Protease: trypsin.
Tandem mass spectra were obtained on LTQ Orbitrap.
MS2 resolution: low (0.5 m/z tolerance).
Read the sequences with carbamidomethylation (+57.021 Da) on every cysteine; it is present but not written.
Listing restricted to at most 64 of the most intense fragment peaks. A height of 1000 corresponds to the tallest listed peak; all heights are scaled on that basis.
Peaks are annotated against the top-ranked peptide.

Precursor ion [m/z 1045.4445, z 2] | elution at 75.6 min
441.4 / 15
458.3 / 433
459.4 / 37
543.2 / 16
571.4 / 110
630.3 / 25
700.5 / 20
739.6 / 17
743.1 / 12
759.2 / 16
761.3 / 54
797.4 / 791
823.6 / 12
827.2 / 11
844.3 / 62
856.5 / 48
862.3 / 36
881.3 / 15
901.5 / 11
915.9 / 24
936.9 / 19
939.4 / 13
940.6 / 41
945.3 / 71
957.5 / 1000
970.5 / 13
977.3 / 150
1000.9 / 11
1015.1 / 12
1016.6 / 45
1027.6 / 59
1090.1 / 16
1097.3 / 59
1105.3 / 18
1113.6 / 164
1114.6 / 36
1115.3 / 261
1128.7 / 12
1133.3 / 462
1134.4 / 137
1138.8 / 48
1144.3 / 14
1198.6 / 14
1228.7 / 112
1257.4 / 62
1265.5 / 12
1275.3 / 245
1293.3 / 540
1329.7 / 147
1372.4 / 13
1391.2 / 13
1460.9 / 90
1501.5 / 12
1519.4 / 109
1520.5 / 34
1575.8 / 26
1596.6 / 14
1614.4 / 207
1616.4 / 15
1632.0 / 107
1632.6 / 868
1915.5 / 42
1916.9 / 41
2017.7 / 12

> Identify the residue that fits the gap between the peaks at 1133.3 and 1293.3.
A gap of 160.0 fits cysteine (C) with carbamidomethylation, residue mass 160.0.

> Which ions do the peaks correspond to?
571.4 is y5+, 797.4 is y7+, 957.5 is y8+, 1113.6 is y10+, 1228.7 is y11+, 1329.7 is y12+, 1460.9 is y13+, 1575.8 is y14+, 945.3 is y17++, 630.3 is b6+, 761.3 is b7+, 862.3 is b8+, 977.3 is b9+, 1133.3 is b11+, 1293.3 is b12+, 1519.4 is b14+, 940.6 is y8-NH3+, 844.3 is b8-H2O+, 1016.6 is b10-H2O+, 1115.3 is b11-H2O+, 1275.3 is b12-H2O+, 458.3 is y4+ or b4+, 1632.6 is y15+ or b15+, 1114.6 is y10+ iso1, 1134.4 is b11+ iso1, 1520.5 is b14+ iso1

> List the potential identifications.
AEQEGDMTDGVCPELPADR
P(correct): 99%

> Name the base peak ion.
The peak at m/z 957.5 is assigned to y8+, which represents the last 8 residues (CPELPADR), charge 1+.

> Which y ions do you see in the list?
y5, y7, y8, y10, y11, y12, y13, y14 and y17.

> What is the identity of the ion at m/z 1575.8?
The m/z 1575.8 peak is y14+, meaning the last 14 residues (DMTDGVCPELPADR), charge 1+.